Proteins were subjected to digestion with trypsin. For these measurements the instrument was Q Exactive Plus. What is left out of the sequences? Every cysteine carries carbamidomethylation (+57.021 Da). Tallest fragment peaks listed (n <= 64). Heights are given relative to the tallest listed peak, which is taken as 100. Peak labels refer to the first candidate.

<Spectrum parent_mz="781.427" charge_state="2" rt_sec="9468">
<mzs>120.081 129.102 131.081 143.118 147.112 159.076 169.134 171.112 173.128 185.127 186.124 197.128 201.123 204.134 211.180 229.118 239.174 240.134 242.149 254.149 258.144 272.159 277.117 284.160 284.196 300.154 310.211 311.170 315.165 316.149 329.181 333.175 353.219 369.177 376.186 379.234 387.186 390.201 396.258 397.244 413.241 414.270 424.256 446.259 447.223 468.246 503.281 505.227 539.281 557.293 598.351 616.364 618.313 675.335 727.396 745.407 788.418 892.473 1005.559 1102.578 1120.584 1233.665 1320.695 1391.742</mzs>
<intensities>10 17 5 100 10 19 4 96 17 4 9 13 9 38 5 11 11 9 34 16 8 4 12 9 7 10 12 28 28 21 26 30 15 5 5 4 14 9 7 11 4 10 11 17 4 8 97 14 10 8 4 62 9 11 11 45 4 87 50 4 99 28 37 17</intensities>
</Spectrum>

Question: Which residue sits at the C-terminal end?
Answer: K (lysine).

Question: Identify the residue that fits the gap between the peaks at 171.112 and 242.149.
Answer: Taking the difference yields 71.037, in agreement with alanine (A), residue mass 71.037.

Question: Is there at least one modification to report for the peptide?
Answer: No, none to report.

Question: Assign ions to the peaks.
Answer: y1 +K (147.112) | y2 +G (204.134) | y3 +E (333.175) | y4 +L (446.259) | y5 +G (503.281) | y6 +I (616.364) | y7 +E (745.407) | y8 +F (892.473) | y9 +L (1005.559) | y10 +D (1120.584) | y11 +L (1233.665) | y12 +S (1320.695) | y13 +A (1391.742) | b2 +GL (171.112) | b3 +A (242.149) | b4 +S (329.181) | b6 +LD (557.293) | y1-H2O (129.102) | y2-H2O (186.124) | y3-H2O (315.165) | y3-NH3 (316.149) | y6-H2O (598.351) | y7-H2O (727.396) | y10-H2O (1102.578) | b4-H2O (311.170) | b5-H2O (424.256) | b6-H2O (539.281) | a2 (143.118) | int(AS-CO) (131.081) | int(AS) (159.076) | int(SL-CO) (173.128) | int(LA) (185.127) | int(SL) (201.123) | int(LD) (229.118) | int(LAS-H2O) (254.149) | int(LAS) (272.159) | int(FE) (277.117) | int(IGL) (284.196) | int(EIG) (300.154) | int(DLF) (376.186) | int(ASLD) (387.186) | int(LFE) (390.201) | int(EIGL) (413.241) | int(FEIG) (447.223) | int(DLFE) (505.227) | imm(F) (120.081)

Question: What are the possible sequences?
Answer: GLASLDLFEIGLEGK [99%]

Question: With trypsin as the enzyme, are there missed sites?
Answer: None were missed.